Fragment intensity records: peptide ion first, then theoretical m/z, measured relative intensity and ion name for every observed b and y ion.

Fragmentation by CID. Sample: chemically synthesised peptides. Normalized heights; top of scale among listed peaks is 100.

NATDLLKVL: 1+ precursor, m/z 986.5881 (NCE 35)
287.1350 : 0.1% b(3), 359.2653 : 3.0% y(3), 402.1619 : 1.8% b(4), 472.3493 : 1.9% y(4), 515.2460 : 6.5% b(5), 585.4334 : 2.1% y(5), 628.3301 : 21.8% b(6), 700.4603 : 0.9% y(6)
756.4250 : 7.9% b(7), 801.5081 : 1.7% y(7), 855.4935 : 100.0% b(8), 872.5452 : 1.4% y(8)

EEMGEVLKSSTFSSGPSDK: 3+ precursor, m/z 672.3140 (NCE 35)
252.1266 : 1.2% y(5)(2+), 259.0925 : 7.7% b(2), 262.1397 : 3.8% y(2), 295.6426 : 6.0% y(6)(2+), 339.1587 : 7.2% y(7)(2+), 349.1718 : 2.3% y(3), 390.1329 : 2.3% b(3), 412.6929 : 39.2% y(8)(2+)
446.2245 : 34.2% y(4), 447.1544 : 8.1% b(4), 463.2167 : 13.3% y(9)(2+), 502.2419 : 4.4% b(9)(2+), 503.2460 : 86.3% y(5), 545.7579 : 4.2% b(10)(2+), 550.2487 : 6.9% y(11)(2+), 576.1970 : 8.0% b(5)
590.2780 : 84.3% y(6), 596.2817 : 23.7% b(11)(2+), 614.2962 : 39.6% y(12)(2+), 675.2654 : 0.6% b(6), 677.3101 : 35.3% y(7), 713.3320 : 9.3% b(13)(2+), 720.3724 : 100.0% y(14)(2+), 756.8480 : 8.4% b(14)(2+)
784.8937 : 13.8% y(15)(2+), 785.3587 : 21.4% b(15)(2+), 788.3495 : 10.6% b(7), 813.4045 : 74.4% y(16)(2+), 824.3785 : 93.3% y(8), 877.4011 : 10.6% b(17)(2+), 878.9247 : 92.4% y(17)(2+), 916.4445 : 6.7% b(8)
925.4261 : 45.3% y(9), 934.9146 : 12.6% b(18)(2+), 943.4460 : 7.7% y(18)(2+), 1003.4765 : 1.3% b(9), 1012.4582 : 5.1% y(10), 1090.5085 : 5.0% b(10), 1099.4902 : 19.7% y(11), 1191.5562 : 2.0% b(11)
1227.5852 : 0.1% y(12), 1338.6246 : 0.6% b(12), 1569.7101 : 0.3% b(15)

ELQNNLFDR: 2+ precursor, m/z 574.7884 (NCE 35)
175.1190 : 6.0% y(1), 243.1339 : 6.3% b(2), 275.6528 : 0.1% y(4)(2+), 290.1459 : 38.0% y(2), 371.1925 : 4.0% b(3), 389.6957 : 0.1% y(6)(2+), 437.2143 : 100.0% y(3), 453.7250 : 42.3% y(7)(2+)
485.2354 : 2.3% b(4), 510.2671 : 4.8% y(8)(2+), 550.2984 : 43.6% y(4), 599.2784 : 3.1% b(5), 664.3413 : 29.6% y(5), 712.3624 : 5.7% b(6), 778.3842 : 63.1% y(6), 859.4308 : 3.0% b(7)
906.4428 : 20.2% y(7), 974.4578 : 3.0% b(8), 1019.5269 : 0.1% y(8)

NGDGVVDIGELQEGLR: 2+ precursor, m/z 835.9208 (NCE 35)
287.0986 : 1.8% b(3), 288.2030 : 2.2% y(2), 344.1201 : 3.1% b(4), 345.2245 : 11.8% y(3), 443.1885 : 12.7% b(5), 451.2405 : 1.4% y(8)(2+), 474.2671 : 15.8% y(4), 542.2569 : 8.4% b(6)
565.2960 : 0.9% y(10)(2+), 602.3256 : 24.2% y(5), 614.8303 : 1.9% y(11)(2+), 657.2839 : 14.3% b(7), 664.3644 : 0.8% y(12)(2+), 692.8752 : 0.9% y(13)(2+), 715.4097 : 26.0% y(6), 770.3679 : 24.2% b(8)
827.3893 : 22.7% b(9), 844.4523 : 13.5% y(7), 901.4738 : 100.0% y(8), 956.4319 : 7.0% b(10), 1014.5579 : 24.8% y(9), 1069.5160 : 6.1% b(11), 1129.5848 : 49.8% y(10), 1197.5746 : 4.5% b(12)
1228.6532 : 39.1% y(11), 1326.6172 : 2.7% b(13), 1327.7216 : 10.8% y(12), 1383.6387 : 0.7% b(14), 1384.7430 : 3.9% y(13), 1496.7228 : 0.9% b(15), 1499.7700 : 1.5% y(14)

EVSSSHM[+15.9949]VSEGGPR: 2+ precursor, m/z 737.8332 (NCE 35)
229.1183 : 0.8% b(2), 272.1717 : 2.6% y(2), 316.1503 : 1.1% b(3), 329.1932 : 3.5% y(3), 351.1825 : 0.2% y(7)(2+), 386.2146 : 39.7% y(4), 387.6580 : 5.5% b(7)(2+), 403.1823 : 0.4% b(4)
424.7002 : 0.5% y(8)(2+), 437.1922 : 0.8% b(8)(2+), 490.2144 : 0.9% b(5), 493.2296 : 26.3% y(9)(2+), 515.2573 : 12.4% y(5), 536.7457 : 14.6% y(10)(2+), 545.2295 : 1.1% b(10)(2+), 573.7402 : 2.3% b(11)(2+)
580.2617 : 22.2% y(11)(2+), 602.2510 : 62.0% b(12)(2+), 602.2892 : 62.0% y(6), 623.7776 : 100.0% y(12)(2+), 627.2733 : 13.7% b(6), 673.3119 : 25.5% y(13)(2+), 701.3577 : 47.8% y(7), 774.3087 : 13.0% b(7)
848.3931 : 41.7% y(8), 873.3771 : 17.7% b(8), 960.4091 : 3.7% b(9), 985.4520 : 27.8% y(9), 1072.4840 : 16.6% y(10), 1089.4517 : 13.4% b(10), 1146.4731 : 2.4% b(11), 1159.5160 : 5.7% y(11)
1203.4946 : 3.2% b(12), 1246.5481 : 8.7% y(12), 1300.5474 : 0.7% b(13), 1345.6165 : 0.1% y(13)

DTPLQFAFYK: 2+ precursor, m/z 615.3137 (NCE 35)
217.0819 : 2.2% b(2), 310.1761 : 2.3% y(2), 314.1347 : 0.2% b(3), 338.1787 : 0.1% y(5)(2+), 402.2080 : 0.1% y(6)(2+), 427.2187 : 1.5% b(4), 457.2445 : 4.7% y(3), 507.2764 : 100.0% y(8)(2+)
528.2817 : 2.5% y(4), 555.2773 : 2.3% b(5), 557.8002 : 1.2% y(9)(2+), 675.3501 : 5.2% y(5), 702.3457 : 1.3% b(6), 773.3828 : 2.7% b(7), 803.4086 : 3.1% y(6), 916.4927 : 0.7% y(7)
920.4512 : 2.1% b(8), 1013.5455 : 12.5% y(8), 1083.5145 : 1.8% b(9)

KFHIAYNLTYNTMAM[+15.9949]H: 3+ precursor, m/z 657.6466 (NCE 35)
207.1184 : 0.6% b(3)(2+), 253.0985 : 2.3% y(4)(2+), 276.1707 : 2.5% b(2), 299.1790 : 0.4% b(5)(2+), 303.1122 : 8.1% y(2), 360.6438 : 1.6% y(6)(2+), 374.1493 : 14.0% y(3), 380.7107 : 4.4% b(6)(2+)
413.2296 : 4.8% b(3), 437.7321 : 9.7% b(7)(2+), 442.1755 : 11.8% y(7)(2+), 492.6993 : 7.9% y(8)(2+), 494.2742 : 55.2% b(8)(2+), 505.1898 : 21.6% y(4), 526.3137 : 14.2% b(4), 544.7980 : 100.0% b(9)(2+)
549.2413 : 6.9% y(9)(2+), 597.3508 : 13.0% b(5), 606.2374 : 30.2% y(5), 606.2628 : 30.2% y(10)(2+), 626.3297 : 92.3% b(10)(2+), 683.3511 : 29.8% b(11)(2+), 687.7945 : 8.0% y(11)(2+), 720.2803 : 53.0% y(6)
723.3130 : 5.8% y(12)(2+), 733.8750 : 31.3% b(12)(2+), 760.4141 : 11.3% b(6), 779.8550 : 2.3% y(13)(2+), 799.3952 : 21.8% b(13)(2+), 834.9138 : 7.0% b(14)(2+), 848.3845 : 6.6% y(14)(2+), 874.4570 : 10.6% b(7)
883.3437 : 46.4% y(7), 908.4315 : 31.7% b(15)(2+), 921.9188 : 20.4% y(15)(2+), 984.3914 : 26.1% y(8), 987.5411 : 11.9% b(8), 1088.5887 : 14.2% b(9), 1097.4755 : 3.3% y(9), 1211.5183 : 1.3% y(10)
1251.6521 : 2.0% b(10), 1365.6949 : 0.7% b(11), 1374.5817 : 0.2% y(11), 1445.6188 : 0.4% y(12), 1558.7029 : 0.1% y(13)

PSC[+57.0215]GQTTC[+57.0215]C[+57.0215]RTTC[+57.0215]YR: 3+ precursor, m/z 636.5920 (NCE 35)
185.0921 : 1.9% b(2), 249.6101 : 0.2% y(3)(2+), 300.1339 : 0.3% y(4)(2+), 338.1823 : 0.6% y(2), 345.1227 : 1.4% b(3), 350.6578 : 0.5% y(5)(2+), 402.1442 : 1.0% b(4), 428.7083 : 1.0% y(6)(2+)
498.2129 : 1.7% y(3), 530.2028 : 3.6% b(5), 588.7390 : 6.9% y(8)(2+), 599.2606 : 4.3% y(4), 604.7339 : 10.1% b(10)(2+), 631.2504 : 0.5% b(6), 639.2628 : 0.7% y(9)(2+), 689.7867 : 27.8% y(10)(2+)
700.3083 : 2.5% y(5), 732.2981 : 0.8% b(7), 753.8160 : 11.5% y(11)(2+), 782.3267 : 50.0% y(12)(2+), 785.7969 : 0.6% b(13)(2+), 856.4094 : 0.4% y(6), 862.3420 : 100.0% y(13)(2+), 867.3286 : 0.8% b(14)(2+)
892.3287 : 0.4% b(8), 905.8580 : 87.1% y(14)(2+), 1016.4401 : 0.2% y(7), 1052.3594 : 0.4% b(9), 1176.4707 : 0.1% y(8), 1277.5184 : 0.1% y(9)

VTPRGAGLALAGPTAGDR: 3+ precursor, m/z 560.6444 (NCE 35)
175.1190 : 0.6% y(1), 201.1234 : 1.1% b(2), 256.1530 : 0.5% b(5)(2+), 260.1297 : 0.1% y(5)(2+), 290.1459 : 0.8% y(2), 298.1761 : 0.1% b(3), 308.6561 : 20.3% y(6)(2+), 337.1668 : 4.0% y(7)(2+)
347.1674 : 6.9% y(3), 372.6854 : 6.8% y(8)(2+), 376.7243 : 0.6% b(8)(2+), 412.2429 : 5.2% b(9)(2+), 418.2045 : 4.4% y(4), 429.2274 : 6.2% y(9)(2+), 454.2773 : 2.9% b(4), 464.7460 : 2.0% y(10)(2+)
468.7849 : 33.7% b(10)(2+), 504.3035 : 100.0% b(11)(2+), 511.2987 : 1.9% b(5), 519.2521 : 8.3% y(5), 521.2880 : 0.2% y(11)(2+), 532.8142 : 51.7% b(12)(2+), 549.7988 : 0.1% y(12)(2+), 581.3406 : 0.3% b(13)(2+)
582.3358 : 0.9% b(6), 585.3173 : 0.1% y(13)(2+), 616.3049 : 46.1% y(6), 631.8644 : 2.7% b(14)(2+), 639.3573 : 0.2% b(7), 667.3830 : 9.1% b(15)(2+), 673.3264 : 71.0% y(7), 691.8786 : 0.2% y(15)(2+)
695.8937 : 3.1% b(16)(2+), 740.4050 : 6.9% y(16)(2+), 744.3635 : 20.8% y(8), 752.4413 : 1.6% b(8), 753.4072 : 1.6% b(17)(2+), 823.4785 : 6.2% b(9), 857.4476 : 1.9% y(9), 928.4847 : 0.5% y(10)
936.5625 : 4.6% b(10), 1007.5997 : 3.4% b(11), 1064.6211 : 8.4% b(12), 1390.7802 : 0.1% b(16)